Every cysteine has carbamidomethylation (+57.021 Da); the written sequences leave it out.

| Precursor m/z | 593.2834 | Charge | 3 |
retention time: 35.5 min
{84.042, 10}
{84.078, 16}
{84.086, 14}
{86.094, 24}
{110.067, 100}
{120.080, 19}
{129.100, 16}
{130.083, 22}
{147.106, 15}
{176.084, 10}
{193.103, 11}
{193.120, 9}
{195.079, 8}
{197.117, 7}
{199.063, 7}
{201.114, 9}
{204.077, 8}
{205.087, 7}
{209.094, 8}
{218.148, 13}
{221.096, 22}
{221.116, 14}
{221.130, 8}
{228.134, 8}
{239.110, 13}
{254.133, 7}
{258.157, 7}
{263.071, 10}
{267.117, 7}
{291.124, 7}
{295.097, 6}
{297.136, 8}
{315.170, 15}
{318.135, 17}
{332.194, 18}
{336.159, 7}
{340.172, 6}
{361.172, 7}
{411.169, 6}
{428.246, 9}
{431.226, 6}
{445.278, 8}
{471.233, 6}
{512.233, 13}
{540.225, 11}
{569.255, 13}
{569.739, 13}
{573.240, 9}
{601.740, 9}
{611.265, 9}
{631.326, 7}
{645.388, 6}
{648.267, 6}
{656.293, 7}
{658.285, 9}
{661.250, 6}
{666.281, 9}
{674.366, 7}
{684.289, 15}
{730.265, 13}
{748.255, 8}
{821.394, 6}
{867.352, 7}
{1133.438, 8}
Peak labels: 86.094 is imm L/I, 120.080 is imm F, 129.100 is y1-H2O, 218.148 is y2, 315.170 is y3-NH3, 332.194 is y3, 428.246 is y4-NH3, 445.278 is y4, 601.740 is b11-H2O^2+, 645.388 is y6, 658.285 is b12-H2O^2+, 661.250 is b6, 730.265 is b7-H2O, 1133.438 is b10
Best candidate: HM(ox)DGFGSHTFSLINAK, probability 90%
Mods: oxidation on M2 | Formula: C78H116N22O24S | Intensity explained: 23% | Cleavages seen: 5 of 15 | From protein: Catalase (katA, P77872) | Residues: 192-207 | Protein's organism: Helicobacter pylori

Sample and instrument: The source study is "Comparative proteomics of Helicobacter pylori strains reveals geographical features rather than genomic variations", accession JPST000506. Recorded for this sample: organism: Helicobacter pylori. The digest was prepared with trypsin.